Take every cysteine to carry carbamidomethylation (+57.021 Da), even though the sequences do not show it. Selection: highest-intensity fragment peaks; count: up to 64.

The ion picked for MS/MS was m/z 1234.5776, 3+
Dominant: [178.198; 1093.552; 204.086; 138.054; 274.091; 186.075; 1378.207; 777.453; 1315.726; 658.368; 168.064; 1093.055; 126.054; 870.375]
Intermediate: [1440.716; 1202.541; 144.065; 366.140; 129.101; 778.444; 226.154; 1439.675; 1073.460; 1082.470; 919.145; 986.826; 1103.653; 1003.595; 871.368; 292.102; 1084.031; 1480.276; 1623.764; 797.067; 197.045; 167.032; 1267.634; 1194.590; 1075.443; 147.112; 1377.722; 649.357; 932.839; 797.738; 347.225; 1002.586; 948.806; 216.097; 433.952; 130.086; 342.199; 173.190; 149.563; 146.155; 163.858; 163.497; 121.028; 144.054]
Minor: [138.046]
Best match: no confident match

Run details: The origin of the sample is Homo sapiens. Experimental condition: material: hemodialysis membrane eluate; clinical group: end stage renal disease; treatment: hemodialysis; extract: chaotropic buffer elution; method: Orbitrap Fusion Lumos. The proteins underwent trypsin digestion. Tandem mass spectra were obtained by HCD.